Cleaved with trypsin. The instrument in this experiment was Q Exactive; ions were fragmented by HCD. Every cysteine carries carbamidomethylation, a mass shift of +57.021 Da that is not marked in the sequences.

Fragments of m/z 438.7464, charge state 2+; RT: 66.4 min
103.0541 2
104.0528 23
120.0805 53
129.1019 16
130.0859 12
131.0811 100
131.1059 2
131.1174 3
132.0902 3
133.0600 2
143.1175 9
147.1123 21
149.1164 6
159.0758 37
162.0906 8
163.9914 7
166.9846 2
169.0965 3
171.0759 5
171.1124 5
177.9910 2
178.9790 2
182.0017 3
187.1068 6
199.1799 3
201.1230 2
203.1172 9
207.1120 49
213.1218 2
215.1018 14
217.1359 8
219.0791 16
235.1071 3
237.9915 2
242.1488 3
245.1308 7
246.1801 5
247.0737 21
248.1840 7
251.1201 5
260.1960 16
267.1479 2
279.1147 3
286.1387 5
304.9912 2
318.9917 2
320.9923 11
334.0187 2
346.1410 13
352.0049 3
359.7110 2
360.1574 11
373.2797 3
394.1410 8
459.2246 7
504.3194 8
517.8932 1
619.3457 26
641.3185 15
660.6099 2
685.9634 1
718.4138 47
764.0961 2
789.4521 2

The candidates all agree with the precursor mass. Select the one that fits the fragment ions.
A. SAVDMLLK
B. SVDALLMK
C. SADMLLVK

Candidate A, SAVDMLLK. Ion matches (b and y): 9 for A, 4 for B and 6 for C.

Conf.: 0.99
Identified fragments: 104.0528 = imm(M) | 129.1019 = y1-H2O | 130.0859 = y1-NH3 | 131.0811 = a2 | 143.1175 = internal-AV-CO | 147.1123 = y1 | 159.0758 = b2 | 171.1124 = internal-AV | 187.1068 = internal-VD-CO | 215.1018 = internal-VD | 217.1359 = internal-ML-CO | 219.0791 = internal-DM-CO | 245.1308 = internal-ML | 247.0737 = internal-DM | 260.1960 = y2 | 286.1387 = internal-AVD | 346.1410 = internal-VDM | 359.7110 = y6²⁺ | 360.1574 = internal-DML | 373.2797 = y3 | 459.2246 = internal-VDML | 504.3194 = y4 | 619.3457 = y5 | 718.4138 = y6 | 789.4521 = y7